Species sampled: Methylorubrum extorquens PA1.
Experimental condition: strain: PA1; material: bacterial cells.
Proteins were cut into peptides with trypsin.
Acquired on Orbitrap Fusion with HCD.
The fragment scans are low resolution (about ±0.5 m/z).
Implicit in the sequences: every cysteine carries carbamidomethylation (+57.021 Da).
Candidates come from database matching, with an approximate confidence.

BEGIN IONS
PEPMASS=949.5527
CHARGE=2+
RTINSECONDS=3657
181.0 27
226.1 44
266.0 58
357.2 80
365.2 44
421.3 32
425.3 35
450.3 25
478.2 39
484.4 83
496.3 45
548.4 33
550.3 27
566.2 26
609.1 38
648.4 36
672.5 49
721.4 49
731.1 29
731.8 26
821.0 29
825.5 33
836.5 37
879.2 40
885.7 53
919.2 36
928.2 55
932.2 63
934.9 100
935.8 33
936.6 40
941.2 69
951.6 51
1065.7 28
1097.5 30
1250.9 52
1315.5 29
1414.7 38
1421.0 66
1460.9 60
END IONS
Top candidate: GAHVIGLSVLSGSHVPLVR - 0.90
Formula: C85H144N26O23
Monoisotopic mass: 1897.0898 Da
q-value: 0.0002
Protein: Protein meaA (KEC54_01200, A0AAX3WFR7)
Protein positions: 581-599
Species: Methylorubrum extorquens
Residues whose order the peaks leave open: G1-A2, G6-L7, S8-L10, S11-H14, P16-R19
Peak annotations: y4+ = 484.4, y14+ = 1421.0, b3+ = 266.0, y17++ = 885.7, y12+ = 1250.9, y9+ = 951.6, b4+ = 365.2, b5+ = 478.2, b15+ = 1414.7, b7+ = 648.4, b14+ = 1315.5, a5+ = 450.3